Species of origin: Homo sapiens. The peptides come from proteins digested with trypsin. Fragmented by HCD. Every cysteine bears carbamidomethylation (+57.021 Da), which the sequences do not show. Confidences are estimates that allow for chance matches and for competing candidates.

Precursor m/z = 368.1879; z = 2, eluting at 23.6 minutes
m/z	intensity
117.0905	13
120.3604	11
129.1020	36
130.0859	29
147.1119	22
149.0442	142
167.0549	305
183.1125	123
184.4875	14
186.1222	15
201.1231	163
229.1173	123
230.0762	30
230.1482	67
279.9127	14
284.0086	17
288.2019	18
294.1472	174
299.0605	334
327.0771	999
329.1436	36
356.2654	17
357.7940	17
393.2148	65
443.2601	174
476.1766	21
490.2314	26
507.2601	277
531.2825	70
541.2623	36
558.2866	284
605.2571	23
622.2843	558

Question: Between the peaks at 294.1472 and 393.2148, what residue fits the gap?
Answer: Observed difference: 99.0676. Matching residue: valine (V). Residue mass: 99.0684.

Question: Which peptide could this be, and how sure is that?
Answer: LDNVM(+15.99)K (prob. 98%)

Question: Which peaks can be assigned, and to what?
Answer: 129.1020 = y_1-H2O; 130.0859 = y_1-NH3; 147.1119 = y_1; 201.1231 = a_2; 229.1173 = b_2; 230.1482 = y_2-CH4SO; 294.1472 = y_2; 329.1436 = DNV internal; 393.2148 = y_3; 443.2601 = y_4-CH4SO; 476.1766 = DNVM(+15.99) internal; 490.2314 = y_4-NH3; 507.2601 = y_4; 558.2866 = y_5-CH4SO; 605.2571 = y_5-NH3; 622.2843 = y_5

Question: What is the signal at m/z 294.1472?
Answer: m/z 294.1472, ion y_2, the last 2 residues (MK), charge 1+.

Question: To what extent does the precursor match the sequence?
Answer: The computed m/z is 368.1889; the error is therefore -2.8 ppm.

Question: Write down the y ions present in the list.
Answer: y1, y2, y3, y4 and y5.